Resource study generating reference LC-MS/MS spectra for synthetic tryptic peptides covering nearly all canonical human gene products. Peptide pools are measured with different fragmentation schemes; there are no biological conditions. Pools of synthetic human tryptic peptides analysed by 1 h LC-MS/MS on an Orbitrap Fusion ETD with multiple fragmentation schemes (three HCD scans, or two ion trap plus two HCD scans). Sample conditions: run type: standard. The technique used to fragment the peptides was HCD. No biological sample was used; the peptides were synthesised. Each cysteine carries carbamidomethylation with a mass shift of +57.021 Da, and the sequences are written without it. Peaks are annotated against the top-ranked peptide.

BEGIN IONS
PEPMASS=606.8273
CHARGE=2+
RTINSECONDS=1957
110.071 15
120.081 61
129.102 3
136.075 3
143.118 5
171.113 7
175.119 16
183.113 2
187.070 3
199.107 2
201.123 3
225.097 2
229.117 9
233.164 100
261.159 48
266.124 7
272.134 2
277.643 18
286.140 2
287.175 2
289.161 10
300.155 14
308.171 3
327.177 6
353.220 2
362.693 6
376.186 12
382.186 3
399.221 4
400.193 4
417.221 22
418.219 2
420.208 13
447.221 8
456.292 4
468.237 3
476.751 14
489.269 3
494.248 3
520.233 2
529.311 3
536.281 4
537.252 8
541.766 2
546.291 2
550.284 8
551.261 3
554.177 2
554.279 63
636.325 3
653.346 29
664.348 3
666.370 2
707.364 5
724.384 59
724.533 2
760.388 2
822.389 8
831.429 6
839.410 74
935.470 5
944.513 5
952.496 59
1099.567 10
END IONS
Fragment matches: 175.119: y(1), 289.161: y(2), 417.221: y(3), 554.279: y(4), 653.346: y(5), 327.177: y(5) 2+, 724.384: y(6), 362.693: y(6) 2+, 839.410: y(7), 420.208: y(7) 2+, 952.496: y(8), 476.751: y(8) 2+, 1099.567: y(9), 550.284: y(9) 2+, 261.159: b(2), 489.269: b(4), 272.134: y(2)-NH3, 400.193: y(3)-NH3, 537.252: y(4)-NH3, 636.325: y(5)-NH3, 707.364: y(6)-NH3, 822.389: y(7)-NH3, 935.470: y(8)-NH3, 468.237: y(8)-NH3 2+, 233.164: a(2), 143.118: internal AV-CO, 171.113: internal AV, 187.070: internal DA, 201.123: internal LD-CO, 229.117: internal LD, 266.124: internal HQ, 286.140: internal DAV, 300.155: internal LDA, 308.171: internal AVH, 376.186: internal FLD, 399.221: internal LDAV, 447.221: internal FLDA, 110.071: immonium H, 120.081: immonium F
Matches:
- LFLDAVHQNR (high, 99%)
Chemical formula: C54H85N17O15
Calculated mass: 1211.6411 Da
Mass error: -0.9 ppm
Share of listed intensity explained: 89%
Bond coverage: 9 of 9
Order not fixed by the main ion series: none